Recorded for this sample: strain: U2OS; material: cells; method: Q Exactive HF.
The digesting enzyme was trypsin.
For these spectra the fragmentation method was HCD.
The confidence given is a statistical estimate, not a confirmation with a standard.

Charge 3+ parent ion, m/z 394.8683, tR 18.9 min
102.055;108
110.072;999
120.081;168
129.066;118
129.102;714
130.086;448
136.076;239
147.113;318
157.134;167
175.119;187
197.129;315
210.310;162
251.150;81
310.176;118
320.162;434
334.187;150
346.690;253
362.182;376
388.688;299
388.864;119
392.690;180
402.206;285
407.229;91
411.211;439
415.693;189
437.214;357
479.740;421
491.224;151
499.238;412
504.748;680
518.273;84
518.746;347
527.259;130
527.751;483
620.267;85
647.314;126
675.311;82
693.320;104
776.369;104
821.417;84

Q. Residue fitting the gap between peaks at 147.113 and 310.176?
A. The observed gap, 163.063, agrees with the residue mass of tyrosine (Y), 163.063.

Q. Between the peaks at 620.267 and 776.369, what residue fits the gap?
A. The two peaks differ by 156.102; this matches arginine (R), residue mass 156.101.

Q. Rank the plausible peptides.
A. [Gln->pyro-Glu]-QLHEERPYK, 99%

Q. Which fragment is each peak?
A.
102.055 → E immonium
110.072 → H immonium
129.102 → y1-18
130.086 → y1-17
136.076 → Y immonium
147.113 → y1
197.129 → a2
251.150 → int. LH
310.176 → y2
320.162 → y7^3
334.187 → a3
346.690 → y5^2
362.182 → b3
388.688 → b6^2
388.864 → prec-18^3
402.206 → y6-18^2
407.229 → y3
411.211 → y6^2
437.214 → b7^2
479.740 → y7^2
491.224 → b4
518.746 → b8^2
620.267 → b5
776.369 → b6
821.417 → y6